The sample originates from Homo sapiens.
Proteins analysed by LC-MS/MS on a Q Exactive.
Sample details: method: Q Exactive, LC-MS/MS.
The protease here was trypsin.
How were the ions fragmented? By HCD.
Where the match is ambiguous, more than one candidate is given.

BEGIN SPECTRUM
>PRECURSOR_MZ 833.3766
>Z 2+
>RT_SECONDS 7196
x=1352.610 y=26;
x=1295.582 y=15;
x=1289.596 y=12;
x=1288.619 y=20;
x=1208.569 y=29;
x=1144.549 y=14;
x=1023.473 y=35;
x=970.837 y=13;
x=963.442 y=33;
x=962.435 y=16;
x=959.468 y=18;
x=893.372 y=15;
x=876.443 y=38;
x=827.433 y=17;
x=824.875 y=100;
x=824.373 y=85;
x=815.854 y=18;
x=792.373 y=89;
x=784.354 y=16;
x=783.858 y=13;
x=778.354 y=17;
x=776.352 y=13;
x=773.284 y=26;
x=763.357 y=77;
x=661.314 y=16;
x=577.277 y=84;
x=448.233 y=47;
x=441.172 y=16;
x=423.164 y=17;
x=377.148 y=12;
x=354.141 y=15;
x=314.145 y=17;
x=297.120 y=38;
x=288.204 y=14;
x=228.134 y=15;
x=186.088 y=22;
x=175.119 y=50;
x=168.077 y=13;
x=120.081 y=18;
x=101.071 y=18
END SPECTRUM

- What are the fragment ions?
  m/z 175.119: y1 +R
m/z 288.204: y2 +L
m/z 448.233: y3 +C[Carbamidomethyl]
m/z 577.277: y4 +E
m/z 763.357: y5 +W
m/z 876.443: y6 +L
m/z 1023.473: y7 +M[Oxidation]
m/z 1208.569: y9 +GQ
m/z 1295.582: y10 +S
m/z 1352.610: y11 +G
m/z 186.088: b2 +QG
m/z 314.145: b3 +Q
m/z 1288.619: y11-CH4SO
m/z 168.077: b2-H2O
m/z 297.120: b3-NH3
m/z 354.141: b4-NH3
m/z 441.172: b5-NH3
m/z 773.284: b8-NH3
m/z 101.071: a1
m/z 824.373: precursor-H2O(2+)
m/z 824.875: precursor-NH3(2+)

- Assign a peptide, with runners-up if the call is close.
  {"QGQGSGQM[Oxidation]LWEC[Carbamidomethyl]LR": "99%"}